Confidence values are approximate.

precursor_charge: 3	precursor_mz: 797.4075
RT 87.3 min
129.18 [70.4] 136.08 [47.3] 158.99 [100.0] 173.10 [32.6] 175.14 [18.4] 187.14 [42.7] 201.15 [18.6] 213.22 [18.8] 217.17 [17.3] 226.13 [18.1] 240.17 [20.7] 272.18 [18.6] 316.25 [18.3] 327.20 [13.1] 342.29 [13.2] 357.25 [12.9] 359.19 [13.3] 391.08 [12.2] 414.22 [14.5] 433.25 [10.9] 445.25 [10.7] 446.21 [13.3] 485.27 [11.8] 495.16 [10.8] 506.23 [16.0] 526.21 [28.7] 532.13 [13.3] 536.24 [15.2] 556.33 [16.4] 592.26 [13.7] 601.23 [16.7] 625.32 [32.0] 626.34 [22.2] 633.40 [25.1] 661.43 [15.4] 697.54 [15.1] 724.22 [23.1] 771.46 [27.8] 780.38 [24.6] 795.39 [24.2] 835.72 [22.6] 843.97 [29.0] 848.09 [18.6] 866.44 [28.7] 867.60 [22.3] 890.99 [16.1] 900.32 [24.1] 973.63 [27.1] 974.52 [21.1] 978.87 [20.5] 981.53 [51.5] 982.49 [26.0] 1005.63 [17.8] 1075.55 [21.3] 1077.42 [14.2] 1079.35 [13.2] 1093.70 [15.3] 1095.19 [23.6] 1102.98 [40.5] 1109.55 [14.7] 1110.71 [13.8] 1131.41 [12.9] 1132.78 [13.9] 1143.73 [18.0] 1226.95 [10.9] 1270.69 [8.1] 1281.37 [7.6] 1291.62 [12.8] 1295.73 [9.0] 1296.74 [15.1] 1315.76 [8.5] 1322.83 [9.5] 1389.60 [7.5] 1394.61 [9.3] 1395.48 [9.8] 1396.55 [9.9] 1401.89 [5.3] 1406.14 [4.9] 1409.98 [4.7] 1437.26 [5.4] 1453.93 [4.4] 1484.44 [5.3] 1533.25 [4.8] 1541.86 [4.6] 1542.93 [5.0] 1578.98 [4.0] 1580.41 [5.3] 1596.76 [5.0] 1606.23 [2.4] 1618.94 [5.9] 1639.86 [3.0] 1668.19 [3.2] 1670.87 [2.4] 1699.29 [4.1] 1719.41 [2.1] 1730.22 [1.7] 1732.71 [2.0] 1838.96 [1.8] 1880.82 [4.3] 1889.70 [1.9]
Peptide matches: {"SVEEFEKFVADKDAAVVGFFR": "near certain, 99%"}
Modifications: none | Formula: C111H164N26O33 | Theoretical neutral mass: 2389.1954 Da | Precursor mass error: +2.2 ppm | Intensity explained: 40% | Taxon: Xenopus laevis | Neutral mass: 2389.201 Da
Assigned peaks: [(158.99, "a2"), (175.14, "y1"), (187.14, "b2"), (445.25, "b4"), (526.21, "y4"), (556.33, "b15(3+)"), (592.26, "b5"), (625.32, "y5"), (724.22, "y6"), (771.46, "y14(2+)"), (795.39, "y7"), (835.72, "y15(2+)"), (866.44, "y8"), (890.99, "y16-H2O(2+)"), (900.32, "y16(2+)"), (973.63, "y17(2+)"), (981.53, "y9"), (982.49, "y9 iso1"), (1077.42, "b9-H2O"), (1093.70, "y19-H2O(2+)"), (1102.98, "y19(2+)"), (1109.55, "y10"), (1295.73, "y12"), (1394.61, "y13"), (1395.48, "y13 iso1"), (1541.86, "y14"), (1542.93, "y14 iso1")]

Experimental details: Species sampled: Xenopus laevis. Conditions of this sample: material: egg extract; extract: biotinylated H3.3 N-terminal tail peptide pull-down, streptavidin beads. Proteins were proteolysed with trypsin. Instrument: Orbitrap Fusion, HCD. MS2 resolution: low (0.5 m/z tolerance).